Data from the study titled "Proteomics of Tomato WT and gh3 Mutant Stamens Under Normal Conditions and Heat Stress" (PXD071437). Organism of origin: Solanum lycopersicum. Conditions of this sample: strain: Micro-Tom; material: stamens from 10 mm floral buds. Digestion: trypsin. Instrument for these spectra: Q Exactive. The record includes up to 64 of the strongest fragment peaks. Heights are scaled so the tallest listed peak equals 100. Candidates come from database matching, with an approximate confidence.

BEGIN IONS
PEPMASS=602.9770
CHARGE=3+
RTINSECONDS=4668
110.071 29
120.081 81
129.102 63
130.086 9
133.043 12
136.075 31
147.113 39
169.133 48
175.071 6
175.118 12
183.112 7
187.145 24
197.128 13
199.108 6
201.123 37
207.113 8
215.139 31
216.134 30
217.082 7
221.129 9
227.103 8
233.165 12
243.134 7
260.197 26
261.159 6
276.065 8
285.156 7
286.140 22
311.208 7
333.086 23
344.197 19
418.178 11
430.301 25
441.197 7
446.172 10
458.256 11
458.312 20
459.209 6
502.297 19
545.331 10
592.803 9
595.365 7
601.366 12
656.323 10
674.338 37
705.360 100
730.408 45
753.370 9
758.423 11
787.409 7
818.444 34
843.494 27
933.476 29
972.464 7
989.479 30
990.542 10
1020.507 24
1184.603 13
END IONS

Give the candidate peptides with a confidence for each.
SKIESELSDIC[Carbamidomethyl]DGILK (0.99)

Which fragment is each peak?
147.113 (y(1)), 260.197 (y(2)), 187.145 (y(3)++), 430.301 (y(4)), 545.331 (y(5)), 705.360 (y(6)), 818.444 (y(7)), 933.476 (y(8)), 1020.507 (y(9)), 216.134 (b(2)), 458.256 (b(4)), 674.338 (b(6)), 787.409 (b(7)), 989.479 (b(9)), 129.102 (y(1)-H2O), 130.086 (y(1)-NH3), 199.108 (b(2)-NH3), 311.208 (b(3)-H2O), 656.323 (b(6)-H2O), 972.464 (b(9)-NH3), 286.140 (int(DGI)), 333.086 (int(C[Carbamidomethyl]DG)), 446.172 (int(IC[Carbamidomethyl]DG)), 459.209 (int(IESE)), 133.043 (immonium C(cam))